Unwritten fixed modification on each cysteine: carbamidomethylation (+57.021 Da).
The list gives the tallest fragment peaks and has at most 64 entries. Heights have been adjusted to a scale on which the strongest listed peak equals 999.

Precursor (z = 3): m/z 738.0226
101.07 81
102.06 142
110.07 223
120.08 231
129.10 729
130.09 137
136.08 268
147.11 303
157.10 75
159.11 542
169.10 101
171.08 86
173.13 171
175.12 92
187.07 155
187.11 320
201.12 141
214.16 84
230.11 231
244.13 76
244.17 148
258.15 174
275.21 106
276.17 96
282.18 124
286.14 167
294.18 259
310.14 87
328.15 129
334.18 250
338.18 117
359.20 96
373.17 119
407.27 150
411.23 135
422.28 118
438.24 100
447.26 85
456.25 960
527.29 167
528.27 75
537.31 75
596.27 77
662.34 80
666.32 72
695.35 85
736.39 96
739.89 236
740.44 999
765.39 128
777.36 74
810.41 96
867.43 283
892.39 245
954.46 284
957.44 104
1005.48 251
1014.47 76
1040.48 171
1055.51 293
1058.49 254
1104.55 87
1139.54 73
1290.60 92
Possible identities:
- VSEELHFDTVTSGASDDFKK - firm, 99%
Modifications: none
Error: +5.8 ppm
Cleavages seen: 12 of 19
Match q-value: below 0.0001
Source protein: AAA family ATPase (AFG3, Q5AJC2)
Measured neutral mass: 2211.046 Da
Residues the ladder does not order: V1-S2, E3-H6, F7-D8, A14-D16
Marked peaks:
129.10 y1-H2O
159.11 a2
187.11 b2
147.11 y1
1055.51 y10
954.46 y9
867.43 y8
1058.49 b9
120.08 imm F
110.07 imm H
1040.48 b9-H2O
102.06 imm E
130.09 y1-NH3
422.28 y3
275.21 y2
957.44 b8
169.10 b2-H2O
810.41 y7
695.35 b6
537.31 y4
1139.54 b10-H2O

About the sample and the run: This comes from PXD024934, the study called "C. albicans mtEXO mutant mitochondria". Taxon: Candida albicans. The study examines how loss of the main mitochondrial RNA-degrading complex (mtEXO) changes the mitochondrial proteome of Candida albicans. Proteins from mitochondria isolated from mutant and control strains were compared by LC-MS/MS. Sample details: material: isolated mitochondria; extract: FASP trypsin digest. Digestion was done with trypsin. Spectra were acquired by HCD fragmentation; the instrument was LTQ Orbitrap Elite.